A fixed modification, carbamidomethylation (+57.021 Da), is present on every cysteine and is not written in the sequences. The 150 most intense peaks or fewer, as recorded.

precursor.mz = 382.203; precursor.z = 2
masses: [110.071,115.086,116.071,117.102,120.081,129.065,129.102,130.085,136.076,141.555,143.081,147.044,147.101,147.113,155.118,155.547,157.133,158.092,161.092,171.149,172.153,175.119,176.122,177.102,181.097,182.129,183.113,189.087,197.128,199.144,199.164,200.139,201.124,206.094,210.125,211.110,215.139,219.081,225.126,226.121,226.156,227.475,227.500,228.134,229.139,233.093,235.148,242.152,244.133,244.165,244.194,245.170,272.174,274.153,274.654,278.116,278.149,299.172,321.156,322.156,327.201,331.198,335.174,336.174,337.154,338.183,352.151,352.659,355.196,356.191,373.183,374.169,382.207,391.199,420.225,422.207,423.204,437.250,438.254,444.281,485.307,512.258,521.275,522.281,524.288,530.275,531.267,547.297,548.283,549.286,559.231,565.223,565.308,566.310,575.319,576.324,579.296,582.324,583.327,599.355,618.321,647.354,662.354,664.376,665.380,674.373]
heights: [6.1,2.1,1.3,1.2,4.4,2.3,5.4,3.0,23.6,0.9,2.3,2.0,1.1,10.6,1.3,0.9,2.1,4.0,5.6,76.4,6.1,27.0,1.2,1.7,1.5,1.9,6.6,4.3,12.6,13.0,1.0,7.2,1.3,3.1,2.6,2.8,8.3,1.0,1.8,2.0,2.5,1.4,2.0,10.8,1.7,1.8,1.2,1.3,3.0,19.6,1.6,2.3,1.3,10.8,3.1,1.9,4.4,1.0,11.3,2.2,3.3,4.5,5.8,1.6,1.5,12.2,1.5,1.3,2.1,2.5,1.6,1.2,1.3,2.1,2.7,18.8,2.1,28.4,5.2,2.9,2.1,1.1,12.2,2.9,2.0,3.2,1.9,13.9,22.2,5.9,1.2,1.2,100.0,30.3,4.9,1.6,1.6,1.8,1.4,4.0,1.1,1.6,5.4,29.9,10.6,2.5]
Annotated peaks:
147.113  y1 +K
244.165  y2 +P
331.198  y3 +S
444.281  y4 +L
575.319  y5 +M
662.354  y6 +S
189.087  b2 +TS
129.102  y1-H2O
130.085  y1-NH3
226.156  y2-H2O
161.092  a2
382.207  prec²⁺
245.170  y2+i
576.324  y5+i
Leading candidate: TSMLSPK, probability 90%
Calculated monoisotopic mass: 762.3946 Da | Intensity explained: 10% | Bonds covered: 6 of 6 | Organism: Bos taurus | Observed mass: 762.391 Da

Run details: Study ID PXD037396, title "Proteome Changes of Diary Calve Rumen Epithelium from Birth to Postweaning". The sample originates from Bos taurus. Recorded for this sample: strain: Holstein; material: rumen epithelium. Proteins were proteolysed with trypsin. Instrument and fragmentation method: Q Exactive HF, HCD.